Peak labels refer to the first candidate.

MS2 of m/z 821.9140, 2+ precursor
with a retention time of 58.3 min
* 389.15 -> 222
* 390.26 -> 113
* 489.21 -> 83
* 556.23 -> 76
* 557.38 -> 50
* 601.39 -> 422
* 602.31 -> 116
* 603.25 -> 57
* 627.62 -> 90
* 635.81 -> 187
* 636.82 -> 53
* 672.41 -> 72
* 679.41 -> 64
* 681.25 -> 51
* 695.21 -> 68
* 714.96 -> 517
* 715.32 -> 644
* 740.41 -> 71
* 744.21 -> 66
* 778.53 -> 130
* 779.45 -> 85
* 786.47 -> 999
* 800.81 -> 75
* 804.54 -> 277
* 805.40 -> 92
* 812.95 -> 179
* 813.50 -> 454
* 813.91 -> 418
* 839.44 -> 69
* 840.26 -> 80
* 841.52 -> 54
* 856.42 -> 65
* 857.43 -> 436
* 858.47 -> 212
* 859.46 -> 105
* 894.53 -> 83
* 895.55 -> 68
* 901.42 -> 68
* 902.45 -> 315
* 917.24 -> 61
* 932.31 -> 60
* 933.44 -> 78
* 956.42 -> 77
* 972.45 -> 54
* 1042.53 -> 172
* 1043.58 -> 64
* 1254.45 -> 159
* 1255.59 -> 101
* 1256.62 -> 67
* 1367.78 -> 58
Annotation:
389.15 y3 +IEK
601.39 y5 +PD
786.47 y7 +GK
901.42 y8 +D
972.45 y9 +A
635.81 y12++ +ALN
679.41 y13++ +S
715.32 y14++ +A
857.43 b9
1042.53 b11 +GK
1367.78 b14 +PDI
839.44 b9-H2O
812.95 precursor-H2O++
602.31 y5 M+1
858.47 b9 M+1
1043.58 b11 M+1
Candidate peptides:
1. VDASALNADGKPDIEK: 99%
Elemental formula: C69H115N19O27 | Calculated monoisotopic mass: 1641.8210 Da | Intensity explained: 48% | Protein: Flavin reductase domain protein FMN-binding protein (dsmv_0514, S7UPA0) | Protein positions: 143-158 | Protein's organism: Desulfococcus multivorans | Precursor neutral mass: 1641.813 Da

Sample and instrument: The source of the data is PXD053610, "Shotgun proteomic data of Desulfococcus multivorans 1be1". Species sampled: Desulfococcus multivorans DSM 2059. Sample conditions: strain: 1be1 (DSM 2059); material: cells; extract: whole-cell lysate, tryptic digest (soluble proteins, shotgun). Proteins were digested with trypsin. Instrument used: Bruker Daltonics amaZon series. Fragment tolerance: 0.5 m/z.